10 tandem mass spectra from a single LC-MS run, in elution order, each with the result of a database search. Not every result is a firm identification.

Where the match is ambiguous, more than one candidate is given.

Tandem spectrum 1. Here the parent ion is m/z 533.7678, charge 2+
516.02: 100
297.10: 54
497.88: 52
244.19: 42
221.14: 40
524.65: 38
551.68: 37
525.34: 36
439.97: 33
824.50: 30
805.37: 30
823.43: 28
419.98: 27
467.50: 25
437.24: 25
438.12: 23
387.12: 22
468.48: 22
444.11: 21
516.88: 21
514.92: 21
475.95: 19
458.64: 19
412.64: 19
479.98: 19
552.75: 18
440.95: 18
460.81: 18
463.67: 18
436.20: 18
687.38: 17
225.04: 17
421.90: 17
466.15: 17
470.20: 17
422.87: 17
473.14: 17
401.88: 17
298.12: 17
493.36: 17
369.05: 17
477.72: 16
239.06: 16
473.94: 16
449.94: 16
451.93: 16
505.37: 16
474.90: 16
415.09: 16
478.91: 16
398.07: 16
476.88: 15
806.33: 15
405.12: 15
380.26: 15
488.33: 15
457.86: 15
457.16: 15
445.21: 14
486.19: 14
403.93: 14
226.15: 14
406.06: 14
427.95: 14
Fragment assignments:
* 225.04 = b3-H2O
* 244.19 = y2
* 380.26 = b4
* 437.24 = b5
* 524.65 = parent-H2O^2+
* 687.38 = y6
* 805.37 = b8-H2O
* 806.33 = b8-H2O isotope
* 823.43 = b8
* 824.50 = y7
First choice: GGQHGEKEPK
Match probability: 90%

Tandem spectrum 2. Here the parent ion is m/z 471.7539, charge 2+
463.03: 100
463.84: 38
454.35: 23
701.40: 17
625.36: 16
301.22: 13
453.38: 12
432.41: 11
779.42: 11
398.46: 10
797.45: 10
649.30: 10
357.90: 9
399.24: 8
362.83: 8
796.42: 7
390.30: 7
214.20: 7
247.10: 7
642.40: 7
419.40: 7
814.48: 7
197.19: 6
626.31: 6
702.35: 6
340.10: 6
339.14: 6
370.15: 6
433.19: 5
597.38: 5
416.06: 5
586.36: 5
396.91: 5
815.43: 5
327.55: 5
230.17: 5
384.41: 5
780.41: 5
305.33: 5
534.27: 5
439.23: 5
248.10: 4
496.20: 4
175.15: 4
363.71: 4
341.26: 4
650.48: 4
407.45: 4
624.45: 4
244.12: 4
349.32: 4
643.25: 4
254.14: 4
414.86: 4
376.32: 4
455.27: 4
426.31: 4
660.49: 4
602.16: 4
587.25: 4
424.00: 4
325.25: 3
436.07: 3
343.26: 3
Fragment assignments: no ion series assigned
First choice: no confident match

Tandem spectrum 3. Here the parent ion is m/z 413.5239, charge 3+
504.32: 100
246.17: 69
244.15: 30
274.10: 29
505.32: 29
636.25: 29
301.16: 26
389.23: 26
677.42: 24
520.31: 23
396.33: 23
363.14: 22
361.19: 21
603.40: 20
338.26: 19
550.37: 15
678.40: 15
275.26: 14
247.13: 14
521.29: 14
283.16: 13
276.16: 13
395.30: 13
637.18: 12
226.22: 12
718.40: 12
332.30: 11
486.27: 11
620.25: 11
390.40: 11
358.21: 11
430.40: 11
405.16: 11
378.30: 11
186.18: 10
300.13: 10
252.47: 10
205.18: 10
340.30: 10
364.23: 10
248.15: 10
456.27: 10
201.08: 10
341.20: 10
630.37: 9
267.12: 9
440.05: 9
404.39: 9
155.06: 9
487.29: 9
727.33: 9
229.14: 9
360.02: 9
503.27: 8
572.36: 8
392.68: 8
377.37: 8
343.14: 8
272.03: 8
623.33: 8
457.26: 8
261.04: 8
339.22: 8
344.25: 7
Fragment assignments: no ion series assigned
First choice: not identified

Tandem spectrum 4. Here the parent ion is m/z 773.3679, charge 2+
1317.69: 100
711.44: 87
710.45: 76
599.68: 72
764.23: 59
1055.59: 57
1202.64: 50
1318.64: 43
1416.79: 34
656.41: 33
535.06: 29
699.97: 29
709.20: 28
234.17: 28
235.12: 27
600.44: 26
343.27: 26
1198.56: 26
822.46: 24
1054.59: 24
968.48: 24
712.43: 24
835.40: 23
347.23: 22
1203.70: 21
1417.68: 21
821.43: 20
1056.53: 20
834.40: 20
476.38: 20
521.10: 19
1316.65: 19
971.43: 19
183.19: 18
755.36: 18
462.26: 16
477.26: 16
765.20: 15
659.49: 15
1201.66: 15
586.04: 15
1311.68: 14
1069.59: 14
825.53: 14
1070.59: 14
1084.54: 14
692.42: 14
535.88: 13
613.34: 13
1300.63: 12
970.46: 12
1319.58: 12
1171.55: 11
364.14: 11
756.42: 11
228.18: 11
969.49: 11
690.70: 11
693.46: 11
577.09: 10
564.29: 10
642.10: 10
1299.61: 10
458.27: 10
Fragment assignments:
* 228.18 = b2
* 343.27 = b3
* 347.23 = y3
* 458.27 = b4
* 462.26 = y4
* 755.36 = b6-NH3
* 756.42 = b6-NH3 isotope
* 764.23 = parent-H2O^2+
* 971.43 = b8
* 1084.54 = b9
* 1300.63 = y11-H2O
* 1318.64 = y11
* 1319.58 = y11 isotope
First choice: KVDDQWQALDGDR
Match probability: 80%

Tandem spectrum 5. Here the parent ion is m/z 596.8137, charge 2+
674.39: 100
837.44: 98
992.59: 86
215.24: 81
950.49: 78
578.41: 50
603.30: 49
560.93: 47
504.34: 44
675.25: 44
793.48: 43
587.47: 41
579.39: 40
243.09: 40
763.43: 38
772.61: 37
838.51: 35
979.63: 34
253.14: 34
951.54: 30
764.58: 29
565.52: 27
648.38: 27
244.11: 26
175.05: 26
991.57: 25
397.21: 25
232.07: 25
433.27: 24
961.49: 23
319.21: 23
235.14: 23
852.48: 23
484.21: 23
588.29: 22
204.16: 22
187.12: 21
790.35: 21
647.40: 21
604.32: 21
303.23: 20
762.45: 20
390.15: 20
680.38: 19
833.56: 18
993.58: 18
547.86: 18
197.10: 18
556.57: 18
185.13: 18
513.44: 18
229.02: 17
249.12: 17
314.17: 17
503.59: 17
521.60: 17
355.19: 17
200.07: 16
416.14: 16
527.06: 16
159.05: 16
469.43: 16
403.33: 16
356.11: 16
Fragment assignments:
* 215.24 = a2
* 243.09 = b2
* 319.21 = y3
* 390.15 = y4
* 504.34 = y5
* 587.47 = parent-H2O^2+
* 603.30 = y6
* 604.32 = y6 isotope
* 674.39 = y7
* 675.25 = y7 isotope
* 837.44 = y8
* 838.51 = y8 isotope
* 950.49 = y9
* 951.54 = y9 isotope
First choice: EILYAVNAGDK
Match probability: 98%

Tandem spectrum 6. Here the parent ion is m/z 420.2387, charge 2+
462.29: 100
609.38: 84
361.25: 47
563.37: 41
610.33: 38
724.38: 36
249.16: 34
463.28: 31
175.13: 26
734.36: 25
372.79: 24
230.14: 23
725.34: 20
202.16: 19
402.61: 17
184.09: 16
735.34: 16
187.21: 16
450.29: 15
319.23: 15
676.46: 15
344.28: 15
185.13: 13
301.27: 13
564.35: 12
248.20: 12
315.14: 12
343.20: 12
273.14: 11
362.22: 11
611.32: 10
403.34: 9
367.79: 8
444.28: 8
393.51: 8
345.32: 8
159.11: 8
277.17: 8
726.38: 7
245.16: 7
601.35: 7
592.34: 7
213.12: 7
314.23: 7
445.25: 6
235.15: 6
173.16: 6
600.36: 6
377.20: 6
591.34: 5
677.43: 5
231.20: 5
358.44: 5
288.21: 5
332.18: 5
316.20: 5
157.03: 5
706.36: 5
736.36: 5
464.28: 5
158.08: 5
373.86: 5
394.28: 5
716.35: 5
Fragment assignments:
* 230.14 = y2-H2O
* 248.20 = y2
* 249.16 = a2
* 277.17 = b2
* 301.27 = y3-H2O
* 319.23 = y3
* 450.29 = y4
* 563.37 = y5
* 564.35 = y5 isotope
* 592.34 = b5
* 676.46 = y6
* 677.43 = y6 isotope
First choice: YLIMATK
Match probability: 90%

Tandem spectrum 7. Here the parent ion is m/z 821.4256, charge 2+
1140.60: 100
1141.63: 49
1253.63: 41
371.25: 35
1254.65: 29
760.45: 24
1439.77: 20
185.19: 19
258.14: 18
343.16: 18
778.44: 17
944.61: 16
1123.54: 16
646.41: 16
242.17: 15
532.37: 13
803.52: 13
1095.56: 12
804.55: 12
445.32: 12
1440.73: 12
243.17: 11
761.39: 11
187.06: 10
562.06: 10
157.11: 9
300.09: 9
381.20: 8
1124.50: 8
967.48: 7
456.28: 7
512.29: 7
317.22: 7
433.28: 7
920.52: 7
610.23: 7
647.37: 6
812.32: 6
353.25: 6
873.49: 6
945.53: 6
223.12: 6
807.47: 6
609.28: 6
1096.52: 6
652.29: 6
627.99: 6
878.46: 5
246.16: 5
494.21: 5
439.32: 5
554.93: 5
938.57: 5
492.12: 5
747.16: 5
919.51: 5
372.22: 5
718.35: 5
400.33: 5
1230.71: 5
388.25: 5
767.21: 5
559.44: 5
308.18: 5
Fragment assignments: no ion series assigned
First choice: none found

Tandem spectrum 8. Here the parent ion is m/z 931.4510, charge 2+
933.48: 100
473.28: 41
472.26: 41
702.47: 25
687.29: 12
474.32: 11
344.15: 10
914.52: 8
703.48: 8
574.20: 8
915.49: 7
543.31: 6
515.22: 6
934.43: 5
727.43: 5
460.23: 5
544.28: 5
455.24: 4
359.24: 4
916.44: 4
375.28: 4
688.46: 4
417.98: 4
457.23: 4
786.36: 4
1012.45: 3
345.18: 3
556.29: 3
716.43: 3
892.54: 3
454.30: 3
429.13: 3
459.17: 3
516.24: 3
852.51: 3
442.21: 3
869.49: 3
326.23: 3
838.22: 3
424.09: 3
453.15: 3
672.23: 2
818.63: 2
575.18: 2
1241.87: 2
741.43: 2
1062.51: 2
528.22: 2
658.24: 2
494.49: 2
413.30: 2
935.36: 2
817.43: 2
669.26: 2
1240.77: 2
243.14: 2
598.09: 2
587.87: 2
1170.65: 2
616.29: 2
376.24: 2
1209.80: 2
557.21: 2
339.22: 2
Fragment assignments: no ion series assigned
First choice: no peptide assigned

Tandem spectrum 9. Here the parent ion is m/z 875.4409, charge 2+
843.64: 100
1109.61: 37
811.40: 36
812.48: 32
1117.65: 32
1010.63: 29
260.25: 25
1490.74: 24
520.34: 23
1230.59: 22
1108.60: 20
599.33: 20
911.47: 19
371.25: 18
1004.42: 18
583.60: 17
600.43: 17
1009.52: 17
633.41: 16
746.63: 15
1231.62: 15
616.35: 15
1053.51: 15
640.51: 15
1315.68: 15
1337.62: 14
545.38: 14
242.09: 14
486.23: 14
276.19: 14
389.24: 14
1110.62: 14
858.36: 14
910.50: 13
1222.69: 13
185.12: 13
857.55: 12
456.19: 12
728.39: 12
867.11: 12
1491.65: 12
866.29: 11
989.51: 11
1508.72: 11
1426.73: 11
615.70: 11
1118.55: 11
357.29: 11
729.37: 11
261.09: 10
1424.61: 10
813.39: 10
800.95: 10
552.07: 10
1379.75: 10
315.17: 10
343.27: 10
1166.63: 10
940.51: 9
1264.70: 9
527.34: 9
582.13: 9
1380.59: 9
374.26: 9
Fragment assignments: no ion series assigned
First choice: none found

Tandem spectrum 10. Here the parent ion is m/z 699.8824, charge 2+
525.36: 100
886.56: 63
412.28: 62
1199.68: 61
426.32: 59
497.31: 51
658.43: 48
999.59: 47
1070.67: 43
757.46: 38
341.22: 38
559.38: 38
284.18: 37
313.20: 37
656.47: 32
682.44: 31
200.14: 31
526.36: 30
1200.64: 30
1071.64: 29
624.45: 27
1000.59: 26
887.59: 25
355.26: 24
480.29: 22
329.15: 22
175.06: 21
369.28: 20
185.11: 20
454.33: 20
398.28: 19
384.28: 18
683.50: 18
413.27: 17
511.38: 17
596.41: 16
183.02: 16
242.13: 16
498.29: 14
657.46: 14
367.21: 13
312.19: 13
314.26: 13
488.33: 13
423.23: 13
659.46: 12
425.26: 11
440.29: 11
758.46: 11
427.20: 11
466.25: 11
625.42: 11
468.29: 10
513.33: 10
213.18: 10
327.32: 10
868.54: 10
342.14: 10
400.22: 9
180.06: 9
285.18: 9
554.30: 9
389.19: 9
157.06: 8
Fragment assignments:
* 157.06 = y1-H2O
* 175.06 = y1
* 183.02 = b2-NH3
* 200.14 = b2
* 312.19 = b3-NH3
* 329.15 = b3
* 389.19 = y3
* 400.22 = b4
* 513.33 = b5
* 559.38 = y5
* 658.43 = y6
* 659.46 = y6 isotope
* 757.46 = y7
* 758.46 = y7 isotope
* 868.54 = y8-H2O
* 886.56 = y8
* 887.59 = y8 isotope
* 999.59 = y9
* 1000.59 = y9 isotope
* 1070.67 = y10
* 1071.64 = y10 isotope
* 1199.68 = y11
* 1200.64 = y11 isotope
First choice: AQEALEVVGLVDR
Match probability: 99%

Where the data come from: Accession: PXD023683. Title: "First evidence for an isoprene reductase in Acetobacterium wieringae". Experimental condition: organism: enrichment culture (Acetobacterium wieringae and Comamonas sp.); material: cells; medium: H2/bicarbonate minimal medium; treatment: no isoprene; time: 10 days. The sample was digested using trypsin. The fragmentation method was HCD, and the measurements were made on Orbitrap Fusion Lumos. The fragment scans are low resolution (about ±0.5 m/z).